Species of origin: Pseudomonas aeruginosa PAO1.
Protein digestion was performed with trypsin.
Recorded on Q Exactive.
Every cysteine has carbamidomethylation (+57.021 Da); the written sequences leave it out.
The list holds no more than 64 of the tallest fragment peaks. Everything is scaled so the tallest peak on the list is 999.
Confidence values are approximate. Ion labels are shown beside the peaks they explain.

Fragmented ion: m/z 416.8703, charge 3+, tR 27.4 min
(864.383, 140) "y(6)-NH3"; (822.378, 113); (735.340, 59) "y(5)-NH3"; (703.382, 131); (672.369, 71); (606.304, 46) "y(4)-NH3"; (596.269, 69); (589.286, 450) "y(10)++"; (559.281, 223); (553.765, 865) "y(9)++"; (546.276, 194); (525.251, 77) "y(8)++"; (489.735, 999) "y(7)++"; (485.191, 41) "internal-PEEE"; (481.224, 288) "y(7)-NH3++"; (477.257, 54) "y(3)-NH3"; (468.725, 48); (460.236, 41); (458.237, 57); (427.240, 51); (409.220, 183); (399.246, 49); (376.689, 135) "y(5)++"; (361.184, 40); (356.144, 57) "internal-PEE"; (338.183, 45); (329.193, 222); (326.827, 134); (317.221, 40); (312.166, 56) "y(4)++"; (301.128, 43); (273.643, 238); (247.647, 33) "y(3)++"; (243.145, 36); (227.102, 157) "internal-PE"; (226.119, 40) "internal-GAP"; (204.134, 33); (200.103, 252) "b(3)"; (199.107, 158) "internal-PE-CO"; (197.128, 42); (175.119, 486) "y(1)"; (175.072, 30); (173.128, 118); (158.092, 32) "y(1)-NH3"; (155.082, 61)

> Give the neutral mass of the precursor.
The value is 1247.589 Da, the product of (m/z − 1.00728) and 3.

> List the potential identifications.
AAGAPEEEYRR
Match confidence: near certain, 99%

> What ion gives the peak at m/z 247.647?
Ion y(3)++ is the peak at m/z 247.647: the last 3 residues (YRR), charge 2+.